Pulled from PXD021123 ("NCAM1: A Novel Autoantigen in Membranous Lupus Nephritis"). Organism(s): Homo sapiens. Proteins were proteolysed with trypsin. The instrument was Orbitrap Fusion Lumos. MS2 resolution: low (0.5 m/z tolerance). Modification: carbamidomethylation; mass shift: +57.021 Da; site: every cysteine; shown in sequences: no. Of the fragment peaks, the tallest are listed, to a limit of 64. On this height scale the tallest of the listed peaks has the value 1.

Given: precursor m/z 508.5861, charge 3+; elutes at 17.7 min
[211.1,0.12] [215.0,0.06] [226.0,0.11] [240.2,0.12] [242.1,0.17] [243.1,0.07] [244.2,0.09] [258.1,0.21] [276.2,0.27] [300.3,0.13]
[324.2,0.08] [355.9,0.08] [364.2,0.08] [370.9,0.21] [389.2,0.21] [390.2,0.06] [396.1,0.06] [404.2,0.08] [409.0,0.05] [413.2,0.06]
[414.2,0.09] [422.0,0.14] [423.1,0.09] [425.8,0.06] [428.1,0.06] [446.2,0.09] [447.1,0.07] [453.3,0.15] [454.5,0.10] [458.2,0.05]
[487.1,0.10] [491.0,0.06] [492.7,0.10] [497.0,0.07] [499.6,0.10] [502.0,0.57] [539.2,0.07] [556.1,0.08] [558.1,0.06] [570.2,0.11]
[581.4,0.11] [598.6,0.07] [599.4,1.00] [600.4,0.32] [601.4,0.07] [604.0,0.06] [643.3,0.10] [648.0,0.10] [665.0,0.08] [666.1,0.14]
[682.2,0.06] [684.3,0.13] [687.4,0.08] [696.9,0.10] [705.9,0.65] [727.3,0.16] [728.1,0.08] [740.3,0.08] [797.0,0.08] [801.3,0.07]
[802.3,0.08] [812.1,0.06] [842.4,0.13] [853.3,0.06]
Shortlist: {"LEQKIDMDEKM(ox)K": "98%"}
Mods: oxidation on M11
Molecular formula: C63H110N16O23S2
Monoisotopic mass: 1522.7371 Da
Error: -0.4 ppm
Explained intensity: 20%
Backbone bonds with an ion: 6 of 11
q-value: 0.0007
Source protein: Rho guanine nucleotide exchange factor TIAM1 (TIAM1, Q13009)
Species: Homo sapiens
Precursor neutral mass: 1522.736 Da
Peaks accounted for:
[211.1,0.12] [none] [215.0,0.06] [a2] [226.0,0.11] [none] [240.2,0.12] [none] [242.1,0.17] [none] [243.1,0.07] [none] [244.2,0.09] [none] [258.1,0.21] [none] [276.2,0.27] [none] [300.3,0.13] [none]
[324.2,0.08] [none] [355.9,0.08] [none] [364.2,0.08] [b6++] [370.9,0.21] [b3] [389.2,0.21] [none] [390.2,0.06] [none] [396.1,0.06] [none] [404.2,0.08] [none] [409.0,0.05] [none] [413.2,0.06] [none]
[414.2,0.09] [none] [422.0,0.14] [y3] [423.1,0.09] [none] [425.8,0.06] [none] [428.1,0.06] [none] [446.2,0.09] [none] [447.1,0.07] [none] [453.3,0.15] [none] [454.5,0.10] [none] [458.2,0.05] [none]
[487.1,0.10] [b8++] [491.0,0.06] [none] [492.7,0.10] [none] [497.0,0.07] [none] [499.6,0.10] [none] [502.0,0.57] [none] [539.2,0.07] [none] [556.1,0.08] [none] [558.1,0.06] [none] [570.2,0.11] [none]
[581.4,0.11] [none] [598.6,0.07] [none] [599.4,1.00] [none] [600.4,0.32] [none] [601.4,0.07] [none] [604.0,0.06] [none] [643.3,0.10] [none] [648.0,0.10] [none] [665.0,0.08] [none] [666.1,0.14] [y5]
[682.2,0.06] [none] [684.3,0.13] [none] [687.4,0.08] [none] [696.9,0.10] [none] [705.9,0.65] [y11++] [727.3,0.16] [b6] [728.1,0.08] [b6 M+1] [740.3,0.08] [none] [797.0,0.08] [y6] [801.3,0.07] [none]
[802.3,0.08] [none] [812.1,0.06] [none] [842.4,0.13] [none] [853.3,0.06] [none]